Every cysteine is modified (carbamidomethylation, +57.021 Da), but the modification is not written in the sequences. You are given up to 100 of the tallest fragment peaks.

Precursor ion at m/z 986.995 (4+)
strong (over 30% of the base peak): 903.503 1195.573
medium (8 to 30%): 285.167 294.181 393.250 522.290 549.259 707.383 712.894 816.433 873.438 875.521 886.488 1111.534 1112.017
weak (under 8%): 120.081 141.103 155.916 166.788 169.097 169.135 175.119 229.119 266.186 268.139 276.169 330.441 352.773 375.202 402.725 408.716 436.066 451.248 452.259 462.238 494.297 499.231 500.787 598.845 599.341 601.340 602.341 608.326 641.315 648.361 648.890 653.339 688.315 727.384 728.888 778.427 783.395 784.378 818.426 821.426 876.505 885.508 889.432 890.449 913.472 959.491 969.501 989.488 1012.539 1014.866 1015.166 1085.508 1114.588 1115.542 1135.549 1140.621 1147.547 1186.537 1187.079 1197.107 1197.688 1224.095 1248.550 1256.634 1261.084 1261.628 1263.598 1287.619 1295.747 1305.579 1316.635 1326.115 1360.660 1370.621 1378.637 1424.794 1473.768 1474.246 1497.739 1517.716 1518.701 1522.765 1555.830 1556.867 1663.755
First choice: QRPPEVPVPPVVEMPAPPVHQADVDQFDGPAVSGETR
Probability correct: 99%
Elemental formula: C174H270N48O55S
Share of listed intensity explained: 64%
Bond coverage: 21 of 36
Precursor neutral mass: 3943.951 Da
Order taken from the database: Q1-R2, P3-E5, P10-V11, P15-A16, P17-Q21, A22-V24, F27-D28, P30-V32, G34-E35
Fragment annotation: 175.119 y1 | 276.169 y2 | 462.238 y4 | 549.259 y5 | 816.433 y8 | 408.716 y8++ | 873.438 y9 | 1135.549 y11 | 1263.598 y12 | 1378.637 y13 | 1663.755 y16 | 1111.534 y21++ | 1195.573 y23++ | 1261.084 y24++ | 285.167 b2 | 608.326 b5 | 707.383 b6 | 402.725 b7++ | 903.503 b8 | 452.259 b8++ | 500.787 b9++ | 598.845 b11++ | 1295.747 b12 | 1424.794 b13 | 712.894 b13++ | 1555.830 b14 | 778.427 b14++ | 1187.079 y23-NH3++ | 1316.635 y25-H2O++ | 268.139 b2-NH3 | 885.508 b8-H2O | 886.488 b8-NH3 | 818.426 b15-NH3++ | 141.103 int(PA-CO) | 169.097 int(PA) | 229.119 int(EV) | 294.181 int(PVP) | 393.250 int(VPVP) | 522.290 int(PEVPV) | 653.339 int(PPVVEM) | 120.081 imm F

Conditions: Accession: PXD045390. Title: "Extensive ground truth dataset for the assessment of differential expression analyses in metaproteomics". FASP (pure cultures, matrix 1) or S-Trap (matrices 2, 3) lysis and tryptic digestion, C18 desalting; peptides mixed at defined ratios; 1 µg on 75 cm C18 nanoLC, 140 min gradient, Orbitrap Exploris 480 DDA top15. Proteolysis: trypsin. The fragmentation method was HCD, and the measurements were made on Orbitrap Exploris 480.